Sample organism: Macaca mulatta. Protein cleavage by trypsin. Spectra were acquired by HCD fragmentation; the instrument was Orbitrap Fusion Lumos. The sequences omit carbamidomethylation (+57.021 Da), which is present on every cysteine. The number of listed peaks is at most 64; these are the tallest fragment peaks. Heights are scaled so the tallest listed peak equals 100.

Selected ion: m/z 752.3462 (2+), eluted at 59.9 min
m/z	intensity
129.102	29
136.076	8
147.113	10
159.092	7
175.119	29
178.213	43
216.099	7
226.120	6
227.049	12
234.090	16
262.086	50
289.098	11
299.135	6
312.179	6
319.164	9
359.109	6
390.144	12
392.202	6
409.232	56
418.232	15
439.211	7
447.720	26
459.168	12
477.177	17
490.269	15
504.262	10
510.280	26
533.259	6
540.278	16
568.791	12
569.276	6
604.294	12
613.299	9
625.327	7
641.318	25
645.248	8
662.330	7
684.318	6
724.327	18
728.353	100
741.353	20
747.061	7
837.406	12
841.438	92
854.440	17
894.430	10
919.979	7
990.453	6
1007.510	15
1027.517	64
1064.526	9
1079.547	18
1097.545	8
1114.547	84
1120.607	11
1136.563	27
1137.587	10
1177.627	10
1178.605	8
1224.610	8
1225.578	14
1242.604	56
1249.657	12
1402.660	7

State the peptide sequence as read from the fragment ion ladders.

Since the precursor at m/z 752.3462 has charge 2+, its neutral mass is 1502.678 Da.

Start at 19.018 (water plus a proton) and follow the y series from the C-terminus:
y1 175.119: +156.101 = R
y2 312.179: +137.060 = H
y3 409.232: +97.053 = P
y4 510.280: +101.048 = T
y5 641.318: +131.038 = M
y6 728.353: +87.035 = S
y7 841.438: +113.085 = L/I
y8 1027.517: +186.079 = W
y9 1114.547: +87.030 = S
y10 1242.604: +128.057 = Q
Interval from the last y ion to the full peptide (MH+): 261.08 = perhaps C(+57.02) + T, or M(+15.99) + N (order unknown)

b ladder (N-terminus first), start = proton (1.007):
b2 262.086: +261.079 = perhaps C(+57.02) + T, or M(+15.99) + N (order unknown)
b3 390.144: +128.058 = Q
b4 477.177: +87.033 = S

So far the sequence reads [261.079]QSWLSMTPHR, with masses in place of the unread parts. L stands for leucine or isoleucine, which have the same mass.

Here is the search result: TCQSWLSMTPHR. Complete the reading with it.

TC(cam) accounts for the 261.079 gap (calc. 261.078).
Its calculated mass is 1502.676 Da, and the precursor gives 1502.678.

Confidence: 0.99
Explained peaks:
| m/z | ion |
|---|---|
| 175.119 | y1 |
| 312.179 | y2 |
| 409.232 | y3 |
| 510.280 | y4 |
| 641.318 | y5 |
| 728.353 | y6 |
| 841.438 | y7 |
| 1027.517 | y8 |
| 1114.547 | y9 |
| 1242.604 | y10 |
| 262.086 | b2 |
| 390.144 | b3 |
| 477.177 | b4 |
| 392.202 | y3-NH3 |
| 1225.578 | y10-NH3 |
| 613.299 | y10-NH3^2 |
| 459.168 | b4-H2O |
| 645.248 | b5-H2O |
| 234.090 | a2 |
| 216.099 | internal QS |
| 289.098 | internal CQ |
| 159.092 | immonium W |
Probably co-isolated: KAEEEHLGILGPQLHADVGDK [z=3] - y1 147.113, y3 319.164, y4 418.232, y5 533.259, y6 604.294, b6 724.327, y7 741.353, y8 854.440, b8 894.430, y10 1079.547, b10 1120.607, b11 1177.627, y12 1249.657